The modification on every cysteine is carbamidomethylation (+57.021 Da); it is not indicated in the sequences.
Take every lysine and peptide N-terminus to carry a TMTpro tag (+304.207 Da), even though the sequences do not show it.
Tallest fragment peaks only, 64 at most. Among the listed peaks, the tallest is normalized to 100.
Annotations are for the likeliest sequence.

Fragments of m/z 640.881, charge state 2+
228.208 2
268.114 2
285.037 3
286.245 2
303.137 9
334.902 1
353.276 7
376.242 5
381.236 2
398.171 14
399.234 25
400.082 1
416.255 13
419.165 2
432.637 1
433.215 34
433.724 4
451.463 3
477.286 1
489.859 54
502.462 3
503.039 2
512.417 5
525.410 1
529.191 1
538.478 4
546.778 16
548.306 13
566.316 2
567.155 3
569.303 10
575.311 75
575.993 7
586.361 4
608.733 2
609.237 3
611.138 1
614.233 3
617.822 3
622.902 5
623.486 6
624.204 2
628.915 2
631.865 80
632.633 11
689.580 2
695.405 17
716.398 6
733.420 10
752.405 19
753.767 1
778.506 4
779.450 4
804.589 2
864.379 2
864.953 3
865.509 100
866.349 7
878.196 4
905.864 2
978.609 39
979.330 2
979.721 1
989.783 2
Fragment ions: 376.242 = b1, 399.234 = y4-NH3, 416.255 = y4, 477.286 = b2, 586.361 = y6, 631.865 = precursor-H2O++, 695.405 = b4, 716.398 = y7-NH3, 733.420 = y7, 752.405 = b5, 865.509 = b6, 978.609 = b7
Candidate peptides:
* ATAFGILNGL, probability 99%
Monoisotopic mass: 1279.7461 Da
Backbone bonds with an ion: 7 of 9
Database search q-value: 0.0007
Protein: Synaptic vesicle glycoprotein 2B (Sv2b, Q8BG39)
Protein positions: 624-633
Species: Mus musculus
Precursor neutral mass: 1279.747 Da
Residues whose order the peaks leave open: N8-L10

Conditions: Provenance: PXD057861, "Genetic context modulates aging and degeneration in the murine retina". The sample analysed here came from Mus musculus. The sample: material: retina; mixed conditions: nine mouse strains at 4, 12 and 18 months, both sexes, plus pooled carrier channel. The protease here was trypsin. Acquired on Orbitrap Eclipse with CID.